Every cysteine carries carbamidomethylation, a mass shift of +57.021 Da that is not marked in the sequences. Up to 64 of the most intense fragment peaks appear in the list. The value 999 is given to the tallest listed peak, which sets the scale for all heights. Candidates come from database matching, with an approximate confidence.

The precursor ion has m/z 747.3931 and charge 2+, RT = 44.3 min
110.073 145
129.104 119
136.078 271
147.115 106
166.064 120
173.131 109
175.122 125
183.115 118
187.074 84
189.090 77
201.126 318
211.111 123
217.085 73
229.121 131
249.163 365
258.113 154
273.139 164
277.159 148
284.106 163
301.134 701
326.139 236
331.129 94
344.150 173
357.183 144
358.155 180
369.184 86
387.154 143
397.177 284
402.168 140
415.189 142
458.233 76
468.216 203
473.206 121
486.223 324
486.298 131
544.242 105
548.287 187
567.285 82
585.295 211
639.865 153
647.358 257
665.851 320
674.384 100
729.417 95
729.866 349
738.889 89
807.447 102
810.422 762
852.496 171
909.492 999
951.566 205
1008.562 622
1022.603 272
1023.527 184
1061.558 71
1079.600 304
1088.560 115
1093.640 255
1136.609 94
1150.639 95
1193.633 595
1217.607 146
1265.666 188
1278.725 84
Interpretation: EVDAAVVYVNASTR [99%]
Modified residues: none
Molecular formula: C64H104N18O23
Mass error: +13.0 ppm
Taxon: Brochothrix thermosphacta
Observed mass: 1492.772 Da
Residues whose order the peaks leave open: E1-V2, N10-T13
Explained peaks:
909.492: y8+
810.422: y7+
1008.562: y9+
486.223: b5+
201.126: a2+
1079.600: y10+
397.177: b4-H2O+
136.078: imm Y
647.358: y6+
326.139: b3-H2O+
585.295: b6+
468.216: b5-H2O+
1265.666: y12+
548.287: y5+
344.150: b3+
258.113: internal DAA
357.183: internal VDAA
415.189: b4+
229.121: b2+
175.122: y1+
211.111: b2-H2O+
1150.639: y11+
187.074: internal DA
567.285: b6-H2O+
189.090: internal ST
458.233: a5+
Looks chimeric with: DTGGAAAVESLTFKK, charge 2, m/z 747.91; its peaks: y1+ 147.115, b2+ 217.085, b4+ 331.129, b5+ 402.168, b6+ 473.206, b7+ 544.242, y7+ 852.496, y8+ 951.566, y9+ 1022.603, y10+ 1093.640, y13+ 1278.725

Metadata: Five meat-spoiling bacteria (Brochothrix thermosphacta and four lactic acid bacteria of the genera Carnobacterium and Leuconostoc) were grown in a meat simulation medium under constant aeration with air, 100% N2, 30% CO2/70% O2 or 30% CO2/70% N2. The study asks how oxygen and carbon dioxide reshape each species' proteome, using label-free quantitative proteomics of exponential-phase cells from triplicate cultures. Recorded for this sample: material: bacterial cells; medium: meat simulation medium; time: exponential growth phase. Cleavage enzyme: trypsin. Instrument: Q Exactive HF-X, HCD.